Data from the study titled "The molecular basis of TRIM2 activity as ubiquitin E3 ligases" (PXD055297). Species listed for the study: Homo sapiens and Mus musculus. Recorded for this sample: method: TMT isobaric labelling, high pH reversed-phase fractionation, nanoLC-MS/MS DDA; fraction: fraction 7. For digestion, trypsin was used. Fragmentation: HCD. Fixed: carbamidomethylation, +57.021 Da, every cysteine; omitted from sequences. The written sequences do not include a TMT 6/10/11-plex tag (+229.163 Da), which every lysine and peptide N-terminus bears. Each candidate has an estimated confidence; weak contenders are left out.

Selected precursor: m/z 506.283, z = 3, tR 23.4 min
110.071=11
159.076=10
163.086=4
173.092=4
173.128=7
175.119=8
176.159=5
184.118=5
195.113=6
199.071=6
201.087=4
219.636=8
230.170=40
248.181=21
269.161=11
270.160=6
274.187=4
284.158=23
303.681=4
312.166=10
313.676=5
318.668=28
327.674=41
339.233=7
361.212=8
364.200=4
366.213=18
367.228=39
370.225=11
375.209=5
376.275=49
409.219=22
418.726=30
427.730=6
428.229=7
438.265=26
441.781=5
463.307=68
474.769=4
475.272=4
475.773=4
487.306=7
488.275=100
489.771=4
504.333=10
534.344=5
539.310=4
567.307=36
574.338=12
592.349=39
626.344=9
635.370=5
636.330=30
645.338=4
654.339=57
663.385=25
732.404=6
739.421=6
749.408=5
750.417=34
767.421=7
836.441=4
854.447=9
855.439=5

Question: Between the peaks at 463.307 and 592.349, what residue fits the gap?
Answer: A residue mass of 129.043, that of glutamate (E), matches the observed gap of 129.042.

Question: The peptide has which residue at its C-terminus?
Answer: Lysine, symbol K.

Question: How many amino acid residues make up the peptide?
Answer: 10 residues.

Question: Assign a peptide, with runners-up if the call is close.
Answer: HAESISAESK, 0.99

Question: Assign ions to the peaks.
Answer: 376.275 -> y1+, 463.307 -> y2+, 592.349 -> y3+, 663.385 -> y4+, 750.417 -> y5+, 475.773 -> y7++, 367.228 -> b1+, 184.118 -> b1++, 438.265 -> b2+, 219.636 -> b2++, 567.307 -> b3+, 284.158 -> b3++, 654.339 -> b4+, 327.674 -> b4++, 767.421 -> b5+, 854.447 -> b6+, 427.730 -> b6++, 574.338 -> y3-H2O+, 732.404 -> y5-H2O+, 636.330 -> b4-H2O+, 318.668 -> b4-H2O++, 749.408 -> b5-H2O+, 375.209 -> b5-H2O++, 836.441 -> b6-H2O+, 418.726 -> b6-H2O++, 339.233 -> a1+, 539.310 -> a3+, 626.344 -> a4+, 159.076 -> int. SA, 173.092 -> int. AE-CO, 201.087 -> int. AE, 110.071 -> immonium H, 230.170 -> intact tag

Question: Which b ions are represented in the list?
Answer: b1, b2, b3, b4, b5 and b6.